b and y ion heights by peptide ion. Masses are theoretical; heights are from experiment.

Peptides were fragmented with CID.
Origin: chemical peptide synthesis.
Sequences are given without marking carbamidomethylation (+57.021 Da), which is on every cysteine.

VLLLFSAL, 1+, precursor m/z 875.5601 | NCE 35
326.244 3 b3
437.239 5 y4
439.328 5 b4
550.324 8 y5
586.396 20 b5
663.408 7 y6
673.428 16 b6
744.465 100 b7

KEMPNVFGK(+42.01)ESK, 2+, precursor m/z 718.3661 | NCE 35
234.145 5 y2
258.145 4 b2
363.187 2 y3
389.185 16 b3
524.277 12 y9++
533.293 3 y4
590.314 34 y5
600.281 2 b5
645.313 1 b11++
654.319 2 y11++
699.349 15 b6
737.383 34 y6
836.451 7 y7
846.418 11 b7
903.439 2 b8
950.494 6 y8
1047.547 100 y9
1073.545 7 b9
1178.587 35 y10
1202.587 19 b10
1289.620 8 b11
1307.630 27 y11

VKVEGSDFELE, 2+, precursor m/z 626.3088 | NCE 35
228.171 6 b2
261.145 28 y2
327.239 4 b3
390.187 6 y3
456.282 17 b4
496.240 11 b9++
513.303 4 b5
537.255 9 y4
552.782 59 b10++
600.335 19 b6
652.282 6 y5
715.362 15 b7
739.314 3 y6
796.336 21 y7
862.430 19 b8
925.379 11 y8
991.473 100 b9
1024.447 18 y9
1104.557 87 b10
1152.542 1 y10

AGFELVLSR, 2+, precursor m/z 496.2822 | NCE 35
175.119 5 y1
262.151 43 y2
276.134 10 b3
375.235 81 y3
405.177 26 b4
432.253 54 y7++
460.764 5 y8++
474.303 100 y4
518.261 36 b5
587.388 61 y5
617.329 53 b6
716.430 35 y6
730.413 41 b7
817.445 7 b8
863.499 4 y7
920.520 3 y8

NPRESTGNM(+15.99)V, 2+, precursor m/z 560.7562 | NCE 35
212.103 2 b2
265.122 11 y2
368.204 9 b3
379.165 8 y3
436.186 11 y4
455.208 3 y8++
497.247 16 b4
502.217 100 b9++
503.735 34 y9++
537.234 28 y5
584.279 26 b5
624.266 9 y6
685.326 26 b6
742.348 8 b7
753.308 7 y7
856.391 17 b8
909.409 4 y8
1003.426 2 b9
1006.462 1 y9

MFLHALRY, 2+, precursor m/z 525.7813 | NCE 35
182.081 51 y1
261.655 2 y4++
279.116 39 b2
330.185 42 y5++
338.182 13 y2
386.727 59 y6++
392.200 16 b3
435.244 100 b7++
451.266 26 y3
460.261 21 y7++
522.303 7 y4
600.296 12 b5
659.362 72 y5
713.380 6 b6
772.446 57 y6
869.481 49 b7
919.515 6 y7

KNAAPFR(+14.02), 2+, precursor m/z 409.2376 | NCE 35
189.135 4 y1
243.145 4 b2
314.182 3 b3
336.203 2 y2
345.190 1 y6++
385.219 4 b4
433.256 25 y3
504.293 14 y4
575.330 34 y5
629.341 1 b6
689.373 100 y6